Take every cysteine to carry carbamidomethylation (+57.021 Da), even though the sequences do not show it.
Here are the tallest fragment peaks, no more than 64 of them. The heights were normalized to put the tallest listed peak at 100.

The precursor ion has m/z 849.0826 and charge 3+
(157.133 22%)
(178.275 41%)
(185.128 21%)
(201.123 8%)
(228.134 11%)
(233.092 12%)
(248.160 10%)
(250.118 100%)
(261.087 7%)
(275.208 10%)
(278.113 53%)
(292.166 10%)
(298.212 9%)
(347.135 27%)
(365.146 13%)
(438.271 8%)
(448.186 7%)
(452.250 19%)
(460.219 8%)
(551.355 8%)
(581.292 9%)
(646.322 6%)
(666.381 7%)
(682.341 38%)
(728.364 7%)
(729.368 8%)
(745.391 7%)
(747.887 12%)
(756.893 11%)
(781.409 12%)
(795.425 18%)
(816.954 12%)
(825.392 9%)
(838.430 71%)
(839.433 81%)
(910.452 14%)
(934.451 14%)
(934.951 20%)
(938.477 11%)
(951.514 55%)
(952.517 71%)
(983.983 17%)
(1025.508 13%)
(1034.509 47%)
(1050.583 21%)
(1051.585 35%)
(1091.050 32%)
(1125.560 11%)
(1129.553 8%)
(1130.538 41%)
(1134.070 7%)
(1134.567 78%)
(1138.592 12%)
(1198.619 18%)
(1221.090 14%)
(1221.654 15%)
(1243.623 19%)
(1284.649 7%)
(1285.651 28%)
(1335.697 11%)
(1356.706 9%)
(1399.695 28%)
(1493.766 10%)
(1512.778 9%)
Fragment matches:
250.118 a2
1134.567 y19(2+)
278.113 b2
1034.509 y17(2+)
1130.538 y9
1091.050 y18(2+)
347.135 b3-H2O
934.951 y15(2+) iso1
1243.623 y10
795.425 y6
983.983 y16(2+)
910.452 y7
934.451 y15(2+)
1025.508 y17-H2O(2+)
365.146 b3
1125.560 y19-H2O(2+)
275.208 y2
1493.766 y12
292.166 internal YK
1356.706 y11
551.355 y4
438.271 y3
201.123 internal SL
460.219 b4-H2O
261.087 b2-NH3
666.381 y5
Peptide: NYSLTVNMEHLIGYN(deam)EDIYKK (99%)
Chemical formula: C114H173N27O37S; Mass error: +2.1 ppm; Backbone bonds with an ion: 15 of 20; Species: Saccharomyces cerevisiae; Order taken from the database: N1-Y2, N7-E9, G13-Y14

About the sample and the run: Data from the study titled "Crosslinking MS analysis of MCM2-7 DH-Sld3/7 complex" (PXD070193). Origin (species): Saccharomyces cerevisiae. Crosslinking mass spectrometry was used to check the 3D organisation of the phosphorylated MCM2-7 double hexamer bound to Sld3-Sld7, especially the flexible Sld3/7 regions, in support of cryo-EM models. A single BS3-crosslinked preparation was digested and fractionated by size exclusion chromatography, and each fraction was analysed by LC-MS/MS, with some fractions injected twice. Recorded for this sample: run type: fraction series; material: purified MCM2-7 double hexamer-Sld3/Sld7 protein complex; treatment: BS3 crosslinking; dose: 5 mM BS3; extract: tryptic peptides, size exclusion enriched crosslinked peptides; fraction: SEC fraction 8. Protein digestion was performed with trypsin. Mass spectrometer: Orbitrap Fusion Lumos.